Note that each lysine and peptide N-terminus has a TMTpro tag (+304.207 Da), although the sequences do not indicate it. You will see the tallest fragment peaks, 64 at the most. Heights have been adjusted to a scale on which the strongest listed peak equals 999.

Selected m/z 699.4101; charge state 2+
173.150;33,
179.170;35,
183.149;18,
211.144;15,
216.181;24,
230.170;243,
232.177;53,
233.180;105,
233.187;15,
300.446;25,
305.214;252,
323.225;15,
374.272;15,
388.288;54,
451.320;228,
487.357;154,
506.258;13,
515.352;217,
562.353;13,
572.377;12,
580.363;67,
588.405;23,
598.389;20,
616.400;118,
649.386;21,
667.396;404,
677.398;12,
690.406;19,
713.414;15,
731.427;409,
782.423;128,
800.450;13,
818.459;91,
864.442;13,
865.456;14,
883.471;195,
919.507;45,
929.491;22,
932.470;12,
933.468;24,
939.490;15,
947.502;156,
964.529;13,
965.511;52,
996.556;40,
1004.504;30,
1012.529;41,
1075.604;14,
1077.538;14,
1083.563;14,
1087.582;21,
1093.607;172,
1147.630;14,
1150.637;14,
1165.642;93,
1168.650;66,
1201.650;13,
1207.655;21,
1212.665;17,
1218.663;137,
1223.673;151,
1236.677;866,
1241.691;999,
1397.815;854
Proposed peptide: PLTDSEK (very strong, 99%)
Theoretical neutral mass: 1396.8059 Da | Precursor mass error: -0.2 ppm | Explained intensity: 50% | Bond coverage: 6 of 6 | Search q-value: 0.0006 | Measured neutral mass: 1396.806 Da
Fragment matches:
173.150;33 = none,
179.170;35 = none,
183.149;18 = none,
211.144;15 = none,
216.181;24 = none,
230.170;243 = none,
232.177;53 = none,
233.180;105 = none,
233.187;15 = none,
300.446;25 = none,
305.214;252 = cleaved tag,
323.225;15 = none,
374.272;15 = a1+,
388.288;54 = none,
451.320;228 = y1+,
487.357;154 = a2+,
506.258;13 = none,
515.352;217 = b2+,
562.353;13 = y2-H2O+,
572.377;12 = none,
580.363;67 = y2+,
588.405;23 = a3+,
598.389;20 = b3-H2O+,
616.400;118 = b3+,
649.386;21 = y3-H2O+,
667.396;404 = y3+,
677.398;12 = none,
690.406;19 = p-H2O++,
713.414;15 = b4-H2O+,
731.427;409 = b4+,
782.423;128 = y4+,
800.450;13 = b5-H2O+,
818.459;91 = b5+,
864.442;13 = none,
865.456;14 = y5-H2O+,
883.471;195 = y5+,
919.507;45 = a6+,
929.491;22 = b6-H2O+,
932.470;12 = none,
933.468;24 = none,
939.490;15 = none,
947.502;156 = b6+,
964.529;13 = none,
965.511;52 = none,
996.556;40 = y6+,
1004.504;30 = none,
1012.529;41 = none,
1075.604;14 = none,
1077.538;14 = none,
1083.563;14 = none,
1087.582;21 = none,
1093.607;172 = none,
1147.630;14 = none,
1150.637;14 = none,
1165.642;93 = none,
1168.650;66 = none,
1201.650;13 = none,
1207.655;21 = none,
1212.665;17 = none,
1218.663;137 = none,
1223.673;151 = none,
1236.677;866 = none,
1241.691;999 = none,
1397.815;854 = p+

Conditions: Sample species: Homo sapiens. Digest: trypsin. MS used: Q Exactive HF-X. Fragment m/z values are singly charged equivalents where a charge could be assigned, and as recorded otherwise.